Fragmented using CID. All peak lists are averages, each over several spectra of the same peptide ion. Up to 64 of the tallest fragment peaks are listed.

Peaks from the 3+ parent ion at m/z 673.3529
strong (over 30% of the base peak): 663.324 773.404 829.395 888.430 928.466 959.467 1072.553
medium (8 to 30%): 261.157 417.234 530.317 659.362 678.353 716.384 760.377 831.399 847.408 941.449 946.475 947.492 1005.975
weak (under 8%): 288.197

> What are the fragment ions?
288.197 y2 +IR, 530.317 y4 +LE, 659.362 y5 +E, 716.384 y6 +G, 773.404 y7 +G, 888.430 y8 +D, 959.467 y9 +A, 1072.553 y10 +L, 678.353 y13++ +PSV, 261.157 b2 +FL, 663.324 b6, 760.377 b7 +P, 847.408 b8 +S, 946.475 b9 +V, 941.449 y9-H2O, 829.395 b8-H2O, 928.466 b9-H2O, 947.492 b9 13C

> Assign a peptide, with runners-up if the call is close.
FLSVTDPSVLADGGELEIR
Estimated probability: 99%

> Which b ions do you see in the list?
b2, b6, b7, b8 and b9.

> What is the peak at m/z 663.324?
The signal at m/z 663.324 is annotated b6: the first 6 residues (FLSVTD), charge 1+.

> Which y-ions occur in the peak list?
y2, y4, y5, y6, y7, y8, y9, y10 and y13.